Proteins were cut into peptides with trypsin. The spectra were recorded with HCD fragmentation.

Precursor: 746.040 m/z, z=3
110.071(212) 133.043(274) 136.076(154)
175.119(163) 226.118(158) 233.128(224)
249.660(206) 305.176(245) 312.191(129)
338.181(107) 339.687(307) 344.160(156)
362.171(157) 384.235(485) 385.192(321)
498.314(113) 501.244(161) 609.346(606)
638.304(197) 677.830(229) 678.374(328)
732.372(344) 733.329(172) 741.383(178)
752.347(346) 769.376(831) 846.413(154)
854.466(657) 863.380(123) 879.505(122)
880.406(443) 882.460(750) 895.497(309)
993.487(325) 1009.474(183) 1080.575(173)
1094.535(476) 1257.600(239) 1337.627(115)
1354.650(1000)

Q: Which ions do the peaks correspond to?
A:
H immonium: 110.07
C(cam) immonium: 133.04
Y immonium: 136.08
y1: 175.12
int(PQ): 226.12
b5 2+: 305.18
y2: 338.18
int(PYT-H2O): 344.16
int(PYT): 362.17
b3: 384.24
b6 2+: 385.19
y3: 501.24
b5: 609.35
y4: 638.30
y10 2+: 677.83
a6: 741.38
y5: 752.35
b6: 769.38
a7: 854.47
y6-NH3: 863.38
y6: 880.41
b7: 882.46
y7: 993.49
y8: 1094.54
y9: 1257.60
y10-NH3: 1337.63
y10: 1354.65

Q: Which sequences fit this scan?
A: RLNPQC[Carbamidomethyl]IPYTLQNHYYR
Confidence in the match: 99%
Other possibilities: n/a

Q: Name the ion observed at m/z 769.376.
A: At m/z 769.376 the ion is b6, which denotes the first 6 residues (RLNPQC), charge 1+.

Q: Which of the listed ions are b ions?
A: b3, b5, b6 and b7.

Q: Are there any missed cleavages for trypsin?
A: 1 in total, after R1.

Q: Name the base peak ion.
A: The peak at m/z 1354.650 is assigned to y10, which represents the last 10 residues (PYTLQNHYYR), charge 1+.